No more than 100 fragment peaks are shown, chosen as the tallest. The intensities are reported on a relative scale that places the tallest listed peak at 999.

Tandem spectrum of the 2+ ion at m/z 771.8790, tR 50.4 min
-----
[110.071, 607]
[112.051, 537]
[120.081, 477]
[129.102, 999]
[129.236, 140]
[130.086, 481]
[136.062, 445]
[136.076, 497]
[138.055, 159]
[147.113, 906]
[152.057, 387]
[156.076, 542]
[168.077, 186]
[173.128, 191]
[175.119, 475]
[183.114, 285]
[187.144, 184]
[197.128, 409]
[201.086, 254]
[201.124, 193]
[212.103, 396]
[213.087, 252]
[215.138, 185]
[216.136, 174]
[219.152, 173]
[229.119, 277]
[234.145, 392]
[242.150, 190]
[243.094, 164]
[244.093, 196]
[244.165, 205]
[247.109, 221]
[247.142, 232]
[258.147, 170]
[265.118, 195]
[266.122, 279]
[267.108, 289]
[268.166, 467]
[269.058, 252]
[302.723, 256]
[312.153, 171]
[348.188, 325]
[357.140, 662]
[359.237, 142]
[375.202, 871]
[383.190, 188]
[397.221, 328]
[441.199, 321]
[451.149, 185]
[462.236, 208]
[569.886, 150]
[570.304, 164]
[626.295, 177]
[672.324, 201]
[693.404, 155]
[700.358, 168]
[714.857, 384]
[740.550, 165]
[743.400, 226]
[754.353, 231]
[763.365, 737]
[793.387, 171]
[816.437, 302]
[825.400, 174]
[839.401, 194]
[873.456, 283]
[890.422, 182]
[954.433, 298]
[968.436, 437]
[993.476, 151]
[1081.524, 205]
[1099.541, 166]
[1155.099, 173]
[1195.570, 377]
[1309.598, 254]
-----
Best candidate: GGPNELRDELNNSK
Reliability: 99%
Elemental formula: C62H103N21O25 | Calculated mass: 1541.7434 Da | Error: +0.0 ppm | Bond coverage: 8 of 13 | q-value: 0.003 | Organism: Caenorhabditis elegans | Precursor neutral mass: 1541.743 Da
Ion assignments:
mz,ion
147.113,y1 +K
234.145,y2 +S
348.188,y3 +N
462.236,y4 +N
714.857,y12^2
212.103,b3 +GGP
839.401,b8
968.436,b9 +E
1081.524,b10 +L
1195.570,b11 +N
1309.598,b12 +N
129.102,y1-H2O
130.086,y1-NH3
216.136,y2-H2O
763.365,parent-NH3^2

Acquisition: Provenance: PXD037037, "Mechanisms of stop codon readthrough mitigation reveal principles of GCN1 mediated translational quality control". Species in the dataset: Caenorhabditis elegans and Homo sapiens. The sample was digested using trypsin. Acquired on Q Exactive HF with HCD.